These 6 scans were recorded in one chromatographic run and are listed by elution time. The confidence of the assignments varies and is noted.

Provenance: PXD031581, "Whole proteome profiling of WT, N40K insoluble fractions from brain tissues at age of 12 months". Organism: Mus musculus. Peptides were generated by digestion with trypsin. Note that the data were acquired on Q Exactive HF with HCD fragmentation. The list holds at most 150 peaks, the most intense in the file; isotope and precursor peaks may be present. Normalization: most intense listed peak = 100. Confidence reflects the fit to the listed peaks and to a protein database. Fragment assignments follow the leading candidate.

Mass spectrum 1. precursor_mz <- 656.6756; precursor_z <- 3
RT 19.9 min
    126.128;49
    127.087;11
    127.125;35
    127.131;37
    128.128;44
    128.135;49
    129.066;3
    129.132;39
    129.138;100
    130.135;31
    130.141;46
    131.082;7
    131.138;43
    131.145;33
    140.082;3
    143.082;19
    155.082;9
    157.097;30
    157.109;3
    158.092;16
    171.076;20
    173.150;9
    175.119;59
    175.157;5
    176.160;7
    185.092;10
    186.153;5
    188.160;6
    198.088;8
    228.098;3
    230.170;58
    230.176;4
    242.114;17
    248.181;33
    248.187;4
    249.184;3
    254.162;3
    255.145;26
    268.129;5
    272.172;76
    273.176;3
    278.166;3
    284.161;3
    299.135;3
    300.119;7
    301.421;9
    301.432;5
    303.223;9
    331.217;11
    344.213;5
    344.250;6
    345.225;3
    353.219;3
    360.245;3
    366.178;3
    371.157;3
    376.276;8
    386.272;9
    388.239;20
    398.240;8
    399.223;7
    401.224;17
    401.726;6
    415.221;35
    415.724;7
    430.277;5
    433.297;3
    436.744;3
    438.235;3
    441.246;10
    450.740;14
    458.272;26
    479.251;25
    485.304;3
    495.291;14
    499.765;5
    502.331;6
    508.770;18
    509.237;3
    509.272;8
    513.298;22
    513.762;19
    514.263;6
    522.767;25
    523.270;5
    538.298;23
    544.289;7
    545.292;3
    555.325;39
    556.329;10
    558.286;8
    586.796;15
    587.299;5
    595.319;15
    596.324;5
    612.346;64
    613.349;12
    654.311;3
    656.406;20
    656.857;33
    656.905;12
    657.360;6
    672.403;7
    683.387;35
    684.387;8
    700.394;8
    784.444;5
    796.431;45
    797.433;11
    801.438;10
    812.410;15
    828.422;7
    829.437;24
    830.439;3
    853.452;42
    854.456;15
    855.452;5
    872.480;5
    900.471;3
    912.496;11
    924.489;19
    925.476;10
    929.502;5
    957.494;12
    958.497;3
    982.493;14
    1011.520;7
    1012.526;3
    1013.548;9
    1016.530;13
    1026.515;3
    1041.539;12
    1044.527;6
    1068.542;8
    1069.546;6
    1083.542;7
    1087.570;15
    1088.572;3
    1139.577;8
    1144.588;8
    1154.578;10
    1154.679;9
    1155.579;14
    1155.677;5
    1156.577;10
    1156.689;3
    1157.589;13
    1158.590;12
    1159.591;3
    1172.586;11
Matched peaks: 126.128 [tag reporter]; 127.087 [int GP-CO]; 127.125 [tag reporter]; 127.131 [tag reporter]; 128.128 [tag reporter]; 128.135 [tag reporter]; 129.066 [int AG]; 129.132 [tag reporter]; 129.138 [tag reporter]; 130.135 [tag reporter]; 130.141 [tag reporter]; 131.138 [tag reporter]; 131.145 [tag reporter]; 143.082 [int P[+15.9949]G-CO]; 155.082 [int GP]; 157.097 [int P[+15.9949]A-CO]; 157.109 [y1-H2O]; 158.092 [y1-NH3]; 171.076 [int P[+15.9949]G]; 175.119 [y1]; 185.092 [int P[+15.9949]A]; 230.170 [cleaved tag]; 242.114 [int AGP[+15.9949]]; 268.129 [int GPP[+15.9949]]; 278.166 [y5²⁺]; 284.161 [int P[+15.9949]GL]; 299.135 [int GP[+15.9949]AG]; 300.119 [int P[+15.9949]GE]; 345.225 [y3]; 371.157 [int P[+15.9949]GEA]; 386.272 [b1]; 415.221 [b6²⁺]; 415.724 [b6²⁺ isotope]; 441.246 [y4-NH3]; 450.740 [b7²⁺]; 458.272 [y4]; 479.251 [b8²⁺]; 502.331 [a3]; 509.237 [int P[+15.9949]AGPP[+15.9949]G]; 513.298 [b3-NH3]; 513.762 [b9-H2O²⁺]; 514.263 [b9-H2O²⁺ isotope]; 522.767 [b9²⁺]; 523.270 [b9²⁺ isotope]; 538.298 [y5-NH3]; 555.325 [y5]; 556.329 [y5 isotope]; 558.286 [b10²⁺]; 586.796 [b11²⁺]; 587.299 [b11²⁺ isotope]; 595.319 [y6-NH3]; 596.324 [y6-NH3 isotope]; 612.346 [y6]; 613.349 [y6 isotope]; 672.403 [a5]; 683.387 [y7]; 684.387 [y7 isotope]; 700.394 [b5]; 796.431 [y8]; 797.433 [y8 isotope]; 801.438 [a6]; 829.437 [b6]; 830.439 [b6 isotope]; 853.452 [y9]; 854.456 [y9 isotope]; 855.452 [y9 2nd isotope]; 872.480 [a7]; 900.471 [b7]; 924.489 [y10]; 929.502 [a8]; 957.494 [b8]; 958.497 [b8 isotope]; 1011.520 [y11]; 1012.526 [y11 isotope]; 1016.530 [a9]; 1026.515 [b9-H2O]; 1044.527 [b9]; 1068.542 [y12]; 1069.546 [y12 isotope]; 1139.577 [y13]; 1144.588 [a11]; 1154.578 [b11-H2O]; 1155.579 [b11-H2O isotope]; 1156.577 [b11-H2O 2nd isotope]; 1157.589 [b11-H2O 3rd isotope]; 1172.586 [b11]
Leading candidate: [+229.1629]-RGSP[+15.9949]GEAGSAGP[+15.9949]AGPP[+15.9949]GLR
Chance of being right: 70%
Not ruled out: n/a

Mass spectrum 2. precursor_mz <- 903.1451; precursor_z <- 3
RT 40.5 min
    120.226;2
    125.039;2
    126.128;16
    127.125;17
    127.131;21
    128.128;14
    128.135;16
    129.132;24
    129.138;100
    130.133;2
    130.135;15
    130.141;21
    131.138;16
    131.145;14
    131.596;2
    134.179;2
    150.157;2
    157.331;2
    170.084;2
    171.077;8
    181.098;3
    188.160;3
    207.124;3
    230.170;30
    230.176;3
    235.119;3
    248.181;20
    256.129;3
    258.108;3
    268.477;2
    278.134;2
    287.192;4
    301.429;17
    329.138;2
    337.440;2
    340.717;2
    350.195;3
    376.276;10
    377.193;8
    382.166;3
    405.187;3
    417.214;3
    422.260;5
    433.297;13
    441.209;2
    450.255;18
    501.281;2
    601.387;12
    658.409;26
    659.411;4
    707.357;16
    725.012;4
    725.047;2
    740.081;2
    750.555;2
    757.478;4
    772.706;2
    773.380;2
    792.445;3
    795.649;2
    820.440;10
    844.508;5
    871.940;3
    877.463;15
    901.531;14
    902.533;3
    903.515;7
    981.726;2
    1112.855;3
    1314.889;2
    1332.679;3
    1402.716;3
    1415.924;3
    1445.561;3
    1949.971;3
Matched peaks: 126.128 [tag reporter]; 127.125 [tag reporter]; 127.131 [tag reporter]; 128.128 [tag reporter]; 128.135 [tag reporter]; 129.132 [tag reporter]; 129.138 [tag reporter]; 130.133 [tag reporter]; 130.135 [tag reporter]; 130.141 [tag reporter]; 131.138 [tag reporter]; 131.145 [tag reporter]; 171.077 [int P[+15.9949]G]; 207.124 [int PH-CO]; 230.170 [cleaved tag]; 235.119 [int PH]; 256.129 [int GPT]; 258.108 [int P[+15.9949]GS]; 287.192 [b1]; 376.276 [y1]; 405.187 [int P[+15.9949]GPH]; 422.260 [a2]; 433.297 [y2]; 450.255 [b2]; 601.387 [y4]; 658.409 [y5]; 659.411 [y5 isotope]; 707.357 [b5]; 757.478 [y6]; 792.445 [a6]; 820.440 [b6]; 844.508 [y7]; 877.463 [b7]; 901.531 [y8]; 902.533 [y8 isotope]; 1402.716 [b14]
Leading candidate: [+229.1629]-GYP[+15.9949]GSIGPTGAAGAP[+15.9949]GPHGSVGPAGK[+229.1629]
Chance of being right: 65%
Not ruled out: n/a

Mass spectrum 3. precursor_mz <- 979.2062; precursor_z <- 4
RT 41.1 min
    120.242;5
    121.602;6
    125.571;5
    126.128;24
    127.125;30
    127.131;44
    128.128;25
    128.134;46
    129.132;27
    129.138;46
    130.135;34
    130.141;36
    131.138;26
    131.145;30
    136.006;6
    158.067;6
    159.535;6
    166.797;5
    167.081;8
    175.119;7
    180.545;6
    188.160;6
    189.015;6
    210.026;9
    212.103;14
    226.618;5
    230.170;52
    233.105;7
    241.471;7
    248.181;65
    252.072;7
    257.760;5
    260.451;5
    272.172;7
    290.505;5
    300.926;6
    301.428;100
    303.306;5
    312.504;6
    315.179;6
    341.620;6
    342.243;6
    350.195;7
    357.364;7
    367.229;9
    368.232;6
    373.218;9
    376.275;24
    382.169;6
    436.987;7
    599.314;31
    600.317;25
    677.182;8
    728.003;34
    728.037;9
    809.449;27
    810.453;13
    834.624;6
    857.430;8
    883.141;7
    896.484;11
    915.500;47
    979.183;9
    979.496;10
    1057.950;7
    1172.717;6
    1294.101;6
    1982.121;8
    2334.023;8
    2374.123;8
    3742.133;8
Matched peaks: 126.128 [tag reporter]; 127.125 [tag reporter]; 127.131 [tag reporter]; 128.128 [tag reporter]; 128.134 [tag reporter]; 129.132 [tag reporter]; 129.138 [tag reporter]; 130.135 [tag reporter]; 130.141 [tag reporter]; 131.138 [tag reporter]; 131.145 [tag reporter]; 175.119 [y1]; 230.170 [cleaved tag]; 272.172 [y2]; 367.229 [b1]; 373.218 [y3]; 599.314 [y5]; 600.317 [y5 isotope]; 809.449 [y7]; 810.453 [y7 isotope]; 857.430 [b7]; 896.484 [y8]
Leading candidate: [+229.1629]-HTSSSGAAEGASC[+57.0215]SERPAGSLAC[+57.0215]PSPNC[+57.0215]SPLPETPR with an M+2 precursor
Chance of being right: 60%
Not ruled out: n/a

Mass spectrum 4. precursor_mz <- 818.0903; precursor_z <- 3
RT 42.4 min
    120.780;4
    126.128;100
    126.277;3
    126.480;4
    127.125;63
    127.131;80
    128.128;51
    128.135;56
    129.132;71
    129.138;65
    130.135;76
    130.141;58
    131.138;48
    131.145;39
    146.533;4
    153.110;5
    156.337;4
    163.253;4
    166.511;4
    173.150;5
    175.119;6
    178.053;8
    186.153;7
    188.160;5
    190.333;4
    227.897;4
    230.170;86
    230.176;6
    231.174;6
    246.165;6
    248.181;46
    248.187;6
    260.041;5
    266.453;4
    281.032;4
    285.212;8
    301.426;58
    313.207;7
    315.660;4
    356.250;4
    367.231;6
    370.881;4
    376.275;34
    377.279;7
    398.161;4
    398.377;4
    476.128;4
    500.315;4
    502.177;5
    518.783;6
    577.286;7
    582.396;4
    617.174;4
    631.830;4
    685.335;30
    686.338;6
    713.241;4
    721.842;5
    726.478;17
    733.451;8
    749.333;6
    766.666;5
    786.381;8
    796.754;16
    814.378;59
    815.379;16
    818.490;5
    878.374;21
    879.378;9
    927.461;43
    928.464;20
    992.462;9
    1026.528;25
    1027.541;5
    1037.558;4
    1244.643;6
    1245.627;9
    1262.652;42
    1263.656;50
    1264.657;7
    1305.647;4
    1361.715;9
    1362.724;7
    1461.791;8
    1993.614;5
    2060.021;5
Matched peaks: 126.128 [tag reporter]; 127.125 [tag reporter]; 127.131 [tag reporter]; 128.128 [tag reporter]; 128.135 [tag reporter]; 129.132 [tag reporter]; 129.138 [tag reporter]; 130.135 [tag reporter]; 130.141 [tag reporter]; 131.138 [tag reporter]; 131.145 [tag reporter]; 230.170 [cleaved tag]; 231.174 [cleaved tag isotope]; 367.231 [y4²⁺]; 376.275 [y1]; 377.279 [y1 isotope]; 518.783 [y7²⁺]; 577.286 [b3]; 631.830 [y9²⁺]; 685.335 [b5-CH4SO]; 686.338 [b5-CH4SO isotope]; 733.451 [y4]; 749.333 [b5]; 814.378 [b6-CH4SO]; 815.379 [b6-CH4SO isotope]; 878.374 [b6]; 879.378 [b6 isotope]; 927.461 [b7-CH4SO]; 928.464 [b7-CH4SO isotope]; 1026.528 [b8-CH4SO]; 1244.643 [y9-H2O]; 1245.627 [y9-NH3]; 1262.652 [y9]; 1263.656 [y9 isotope]; 1264.657 [y9 2nd isotope]; 1361.715 [y10]; 1362.724 [y10 isotope]
Leading candidate: [+229.1629]-M[+15.9949]AEGDELVVPETSDNSRK[+229.1629] with an M+1 precursor
Chance of being right: 90%
Not ruled out: n/a

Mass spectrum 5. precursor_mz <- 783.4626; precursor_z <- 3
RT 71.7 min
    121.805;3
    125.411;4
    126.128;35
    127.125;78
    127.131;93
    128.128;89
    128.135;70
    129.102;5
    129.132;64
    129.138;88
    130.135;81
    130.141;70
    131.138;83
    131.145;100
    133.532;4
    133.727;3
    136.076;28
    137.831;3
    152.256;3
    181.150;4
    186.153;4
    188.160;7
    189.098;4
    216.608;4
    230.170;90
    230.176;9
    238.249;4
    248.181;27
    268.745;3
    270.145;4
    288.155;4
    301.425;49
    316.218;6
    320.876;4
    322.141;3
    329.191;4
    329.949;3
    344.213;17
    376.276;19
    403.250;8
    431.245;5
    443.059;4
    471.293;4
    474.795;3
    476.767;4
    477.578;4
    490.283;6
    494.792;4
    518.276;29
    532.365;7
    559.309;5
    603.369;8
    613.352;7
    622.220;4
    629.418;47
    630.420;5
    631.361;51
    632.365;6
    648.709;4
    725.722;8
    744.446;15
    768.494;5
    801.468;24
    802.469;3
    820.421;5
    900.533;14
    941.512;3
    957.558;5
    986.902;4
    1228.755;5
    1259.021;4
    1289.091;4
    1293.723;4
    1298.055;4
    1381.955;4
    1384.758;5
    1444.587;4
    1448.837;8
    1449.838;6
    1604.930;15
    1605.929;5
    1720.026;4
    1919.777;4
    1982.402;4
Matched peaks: 126.128 [tag reporter]; 127.125 [tag reporter]; 127.131 [tag reporter]; 128.128 [tag reporter]; 128.135 [tag reporter]; 129.132 [tag reporter]; 129.138 [tag reporter]; 130.135 [tag reporter]; 130.141 [tag reporter]; 131.138 [tag reporter]; 131.145 [tag reporter]; 136.076 [Imm-Y]; 230.170 [cleaved tag]; 270.145 [int SSL-H2O]; 288.155 [int SSL]; 316.218 [a1]; 322.141 [int GYT]; 344.213 [b1]; 376.276 [y1]; 403.250 [a2]; 431.245 [b2]; 490.283 [a3]; 518.276 [b3]; 532.365 [y3]; 603.369 [a4]; 613.352 [b4-H2O]; 629.418 [y4]; 630.420 [y4 isotope]; 631.361 [b4]; 632.365 [b4 isotope]; 744.446 [b5]; 768.494 [y5-NH3]; 801.468 [b6]; 802.469 [b6 isotope]; 900.533 [b7]; 957.558 [b8]; 1228.755 [y9]; 1448.837 [y11]; 1449.838 [y11 isotope]; 1604.930 [y13]; 1605.929 [y13 isotope]
Leading candidate: [+229.1629]-NSSLIGVGYTQTLRPGVK[+229.1629]
Chance of being right: 99%
Not ruled out: n/a

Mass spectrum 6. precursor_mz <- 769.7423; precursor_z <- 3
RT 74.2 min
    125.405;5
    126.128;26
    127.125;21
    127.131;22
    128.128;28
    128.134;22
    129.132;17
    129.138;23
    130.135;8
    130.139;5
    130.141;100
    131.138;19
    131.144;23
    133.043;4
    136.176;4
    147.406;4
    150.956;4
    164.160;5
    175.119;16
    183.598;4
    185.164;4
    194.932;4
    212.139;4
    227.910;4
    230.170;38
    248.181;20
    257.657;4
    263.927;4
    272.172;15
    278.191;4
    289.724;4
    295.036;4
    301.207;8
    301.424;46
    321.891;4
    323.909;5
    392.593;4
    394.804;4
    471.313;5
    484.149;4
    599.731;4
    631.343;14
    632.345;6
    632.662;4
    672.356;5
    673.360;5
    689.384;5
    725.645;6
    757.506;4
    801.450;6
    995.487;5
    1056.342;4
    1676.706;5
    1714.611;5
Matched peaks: 126.128 [tag reporter]; 127.125 [tag reporter]; 127.131 [tag reporter]; 128.128 [tag reporter]; 128.134 [tag reporter]; 129.132 [tag reporter]; 129.138 [tag reporter]; 130.135 [tag reporter]; 130.139 [tag reporter]; 130.141 [tag reporter]; 131.138 [tag reporter]; 131.144 [tag reporter]; 133.043 [Imm-C(cam)]; 175.119 [y1]; 230.170 [cleaved tag]; 272.172 [y2]; 301.207 [b1]; 471.313 [b3]; 631.343 [b4]; 632.345 [b4 isotope]; 672.356 [y6-NH3]; 673.360 [y6-NH3 isotope]; 689.384 [y6]; 801.450 [b6]
Leading candidate: [+229.1629]-ALGC[+57.0215]LGSRSLC[+57.0215]NVGFGRPR with an M+1 precursor
Chance of being right: 65%
Not ruled out: [+229.1629]-ALGC[+57.0215]LGSRSLC[+57.0215]N[+0.9840]VGFGRPR (confidence 25%)